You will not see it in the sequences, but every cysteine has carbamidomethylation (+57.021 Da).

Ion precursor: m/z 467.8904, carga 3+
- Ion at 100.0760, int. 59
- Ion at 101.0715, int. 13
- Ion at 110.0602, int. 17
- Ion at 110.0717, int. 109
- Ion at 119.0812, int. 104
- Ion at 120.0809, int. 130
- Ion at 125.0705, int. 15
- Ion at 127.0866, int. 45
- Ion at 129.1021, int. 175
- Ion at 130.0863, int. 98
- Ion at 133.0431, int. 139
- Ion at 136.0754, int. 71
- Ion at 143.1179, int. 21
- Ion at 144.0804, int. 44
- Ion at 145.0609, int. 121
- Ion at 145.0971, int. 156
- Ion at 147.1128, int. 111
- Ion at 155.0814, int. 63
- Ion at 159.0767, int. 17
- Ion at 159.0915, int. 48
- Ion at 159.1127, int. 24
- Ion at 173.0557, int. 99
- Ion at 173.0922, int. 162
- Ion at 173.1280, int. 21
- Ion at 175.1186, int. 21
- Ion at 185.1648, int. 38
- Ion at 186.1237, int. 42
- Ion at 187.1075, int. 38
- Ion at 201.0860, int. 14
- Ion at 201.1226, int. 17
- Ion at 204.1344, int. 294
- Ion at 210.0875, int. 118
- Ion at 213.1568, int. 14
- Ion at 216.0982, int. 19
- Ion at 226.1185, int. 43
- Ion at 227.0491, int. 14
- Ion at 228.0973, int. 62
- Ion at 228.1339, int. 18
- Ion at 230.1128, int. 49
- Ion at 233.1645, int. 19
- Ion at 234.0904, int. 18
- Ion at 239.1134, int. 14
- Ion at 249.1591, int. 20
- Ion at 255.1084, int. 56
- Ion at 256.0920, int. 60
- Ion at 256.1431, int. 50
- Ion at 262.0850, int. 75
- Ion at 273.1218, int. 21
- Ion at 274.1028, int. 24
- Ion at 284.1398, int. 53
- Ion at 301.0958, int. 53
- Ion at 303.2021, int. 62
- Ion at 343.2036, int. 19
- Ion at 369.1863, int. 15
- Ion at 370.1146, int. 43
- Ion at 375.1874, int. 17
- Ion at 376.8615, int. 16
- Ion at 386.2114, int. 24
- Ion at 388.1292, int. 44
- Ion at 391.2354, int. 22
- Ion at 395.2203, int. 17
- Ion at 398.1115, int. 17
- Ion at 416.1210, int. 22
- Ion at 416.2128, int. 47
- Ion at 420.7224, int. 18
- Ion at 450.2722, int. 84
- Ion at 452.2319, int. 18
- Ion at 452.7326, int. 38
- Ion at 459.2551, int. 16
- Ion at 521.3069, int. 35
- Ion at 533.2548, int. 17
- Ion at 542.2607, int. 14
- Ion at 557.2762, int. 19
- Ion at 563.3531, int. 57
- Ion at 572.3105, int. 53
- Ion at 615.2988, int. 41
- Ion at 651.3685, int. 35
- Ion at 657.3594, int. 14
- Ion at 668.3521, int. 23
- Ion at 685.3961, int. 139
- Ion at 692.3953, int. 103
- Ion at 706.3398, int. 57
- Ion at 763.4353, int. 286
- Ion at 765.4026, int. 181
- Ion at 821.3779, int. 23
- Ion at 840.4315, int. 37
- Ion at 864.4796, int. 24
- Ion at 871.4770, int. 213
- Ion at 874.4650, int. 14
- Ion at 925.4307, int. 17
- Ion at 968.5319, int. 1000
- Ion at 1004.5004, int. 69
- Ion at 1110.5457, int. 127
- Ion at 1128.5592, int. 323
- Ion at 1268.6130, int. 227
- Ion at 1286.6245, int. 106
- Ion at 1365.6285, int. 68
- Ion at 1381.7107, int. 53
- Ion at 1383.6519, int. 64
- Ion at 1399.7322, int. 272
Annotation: {"y1+ +K": 147.1128, "y2+ +G": 204.1344, "y4+ +PD": 416.2128, "y5+ +R": 572.3105, "y6+ +L": 685.3961, "y6++": 343.2036, "y7+ +W": 871.4770, "y8+ +P": 968.5319, "y9+ +C": 1128.5592, "y10++ +T": 615.2988, "y11+ +G": 1286.6245, "b2+ +N(deam)G": 173.0557, "b3+ +T": 274.1028, "b9++": 542.2607, "y1-H2O+": 129.1021, "y1-NH3+": 130.0863, "y2-H2O+": 186.1237, "y2-NH3+": 187.1075, "y9-H2O+": 1110.5457, "y11-H2O+": 1268.6130, "b3-H2O+": 256.0920, "b4-H2O+": 416.1210, "b9-H2O++": 533.2548, "a2+": 145.0609, "int GT": 159.0767, "int TC-CO": 234.0904, "int PW-CO": 256.1431, "int TC": 262.0850, "int PW": 284.1398, "int RPD": 369.1863, "int PWLRPD": 765.4026, "imm. C(cam)": 133.0431, "imm. W": 159.0915}
Best match: N(deam)GTCPWLRPDGK
How sure: 0.98
Mods: deamidation on N1
Molecular formula: C60H92N18O19S
Mass error: -0.9 ppm
Explained intensity: 54%
Bonds covered: 11 of 11
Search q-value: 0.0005
Source protein: S-adenosylmethionine synthase 4 (METK4, Q9LUT2)
Position in protein: 158-169
Species: Arabidopsis thaliana
Observed mass: 1400.649 Da
Order taken from the database: none

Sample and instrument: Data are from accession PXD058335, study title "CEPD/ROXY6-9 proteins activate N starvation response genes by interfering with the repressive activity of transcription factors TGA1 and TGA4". Taxonomy: Arabidopsis thaliana. Experimental condition: strain: Col-0; material: root; treatment: biotin 150 µM, 1 h; extract: streptavidin pull-down of biotinylated proteins. Protease used: trypsin. Recorded on Q Exactive HF. These are deconvoluted peaks, so an ion of higher charge, the precursor included, can appear at its 1+ m/z.